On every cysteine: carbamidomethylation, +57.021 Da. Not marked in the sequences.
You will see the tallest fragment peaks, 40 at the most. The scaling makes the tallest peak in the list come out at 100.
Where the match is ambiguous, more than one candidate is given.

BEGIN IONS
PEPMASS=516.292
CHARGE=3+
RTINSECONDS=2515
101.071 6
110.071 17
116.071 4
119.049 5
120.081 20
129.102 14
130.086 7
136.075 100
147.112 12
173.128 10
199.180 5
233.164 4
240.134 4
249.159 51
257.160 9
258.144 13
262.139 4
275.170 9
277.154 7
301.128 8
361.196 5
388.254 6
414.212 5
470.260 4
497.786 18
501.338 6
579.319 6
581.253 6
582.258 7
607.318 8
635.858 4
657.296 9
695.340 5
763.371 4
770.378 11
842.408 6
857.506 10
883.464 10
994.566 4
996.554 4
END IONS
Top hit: YIIYHNEILIQK 99%
Modified residues: none
From protein: ZP domain-containing protein-like isoform X1 (LOC116301747, A0A6P8IIX6)
Residues: 390-401
Precursor neutral mass: 1545.854 Da
Order not shown by the fragments: Y1-I2, N6-I8
Identified fragments: 101.071 [immonium Q], 110.071 [immonium H], 129.102 [y1-H2O], 130.086 [y1-NH3], 136.075 [immonium Y], 147.112 [y1], 249.159 [a2], 257.160 [y2-H2O], 258.144 [y2-NH3], 275.170 [y2], 277.154 [b2], 301.128 [int YH], 388.254 [y3], 414.212 [int IYH], 470.260 [int NEIL], 497.786 [y8²⁺], 501.338 [y4], 579.319 [y9²⁺], 635.858 [y10²⁺], 857.506 [y7], 994.566 [y8]

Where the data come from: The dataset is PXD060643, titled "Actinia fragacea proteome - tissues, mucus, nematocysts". The sample was taken from Actinia fragacea. Sample conditions: extract: SDT buffer protein extract, trypsin digest. Proteins were cut into peptides with trypsin. Acquired on Q Exactive HF with HCD.